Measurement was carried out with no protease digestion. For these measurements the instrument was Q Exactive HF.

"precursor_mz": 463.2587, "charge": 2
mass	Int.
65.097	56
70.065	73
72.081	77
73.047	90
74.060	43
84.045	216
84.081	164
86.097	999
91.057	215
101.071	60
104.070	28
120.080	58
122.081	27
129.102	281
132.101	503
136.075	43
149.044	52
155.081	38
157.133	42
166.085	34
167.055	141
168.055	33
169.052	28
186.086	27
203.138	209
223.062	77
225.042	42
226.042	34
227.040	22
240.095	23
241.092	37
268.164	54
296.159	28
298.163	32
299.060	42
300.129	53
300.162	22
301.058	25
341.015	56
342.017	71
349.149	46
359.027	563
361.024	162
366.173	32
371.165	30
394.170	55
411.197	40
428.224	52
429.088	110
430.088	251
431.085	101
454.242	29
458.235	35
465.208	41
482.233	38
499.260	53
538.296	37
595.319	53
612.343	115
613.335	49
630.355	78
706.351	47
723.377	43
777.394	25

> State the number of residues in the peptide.
9 amino acid residues.

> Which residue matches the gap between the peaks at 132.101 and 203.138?
The spacing of 71.037 matches alanine (A), whose residue mass is 71.037.

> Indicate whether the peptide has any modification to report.
Yes. What should be reported: cyclisation to pyroglutamate on the N-terminus.

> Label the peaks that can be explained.
y(1) +L 132.101
y(2) +A 203.138
y(6) 630.355
b(3) +(-17.03)-QAI 296.159
b(5) +KN 538.296
b(6) +G 595.319
b(6)++ 298.163
b(7) +Q 723.377
b(7)-NH3 706.351
a(1) 84.045
a(2) 155.081
a(3) 268.164
internal NGQ 300.129
internal KNG 300.162
internal NGQA 371.165
internal KNGQ 428.224
imm. K-NH3 84.081
imm. L/I 86.097
imm. Q 101.071

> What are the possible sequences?
(-17.03)-QAIKNGQAL (near certain)

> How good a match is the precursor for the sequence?
The error is 0.0 ppm, given a calculated m/z of 463.2587.

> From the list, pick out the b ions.
b3, b5, b6 and b7.

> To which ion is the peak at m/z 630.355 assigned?
The ion y(6) accounts for m/z 630.355: the last 6 residues (KNGQAL), charge 1+.